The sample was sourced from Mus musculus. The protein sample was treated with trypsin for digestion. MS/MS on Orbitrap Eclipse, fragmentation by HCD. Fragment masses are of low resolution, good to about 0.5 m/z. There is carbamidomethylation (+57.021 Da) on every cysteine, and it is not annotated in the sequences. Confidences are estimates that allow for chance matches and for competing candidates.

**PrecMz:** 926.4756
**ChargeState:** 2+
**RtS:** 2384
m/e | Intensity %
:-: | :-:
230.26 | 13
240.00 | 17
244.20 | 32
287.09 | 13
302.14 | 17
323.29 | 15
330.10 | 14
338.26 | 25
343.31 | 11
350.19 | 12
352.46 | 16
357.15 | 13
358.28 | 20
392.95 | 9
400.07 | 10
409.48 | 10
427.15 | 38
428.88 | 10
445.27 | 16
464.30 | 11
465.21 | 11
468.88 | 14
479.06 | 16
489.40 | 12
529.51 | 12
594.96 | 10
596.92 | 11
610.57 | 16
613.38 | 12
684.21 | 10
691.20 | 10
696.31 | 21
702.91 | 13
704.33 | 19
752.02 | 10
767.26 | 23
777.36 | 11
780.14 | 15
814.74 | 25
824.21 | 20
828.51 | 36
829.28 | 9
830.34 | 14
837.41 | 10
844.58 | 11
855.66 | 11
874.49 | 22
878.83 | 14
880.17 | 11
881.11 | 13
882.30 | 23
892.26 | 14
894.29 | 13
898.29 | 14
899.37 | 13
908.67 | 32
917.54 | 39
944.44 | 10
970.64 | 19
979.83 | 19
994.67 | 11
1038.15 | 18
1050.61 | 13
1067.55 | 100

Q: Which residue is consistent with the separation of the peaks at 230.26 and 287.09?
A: With a residue mass of 57.02, glycine (G) matches the gap of 56.83.

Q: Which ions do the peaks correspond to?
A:
mz,ion
230.26,b3
244.20,y2
287.09,b4
357.15,y3
358.28,b5
427.15,b6-18
445.27,b6
613.38,b8
684.21,b9
828.51,y8
917.54,p-18^2+
970.64,y10
1050.61,y11-17
1067.55,y11

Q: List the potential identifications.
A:
1. SAAGASPAATPAAPESGTIPK (confidence 99%)

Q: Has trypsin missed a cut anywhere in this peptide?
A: No missed sites.

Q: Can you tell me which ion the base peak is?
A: You are looking at y11 at m/z 1067.55, which corresponds to the last 11 residues (PAAPESGTIPK), charge 1+.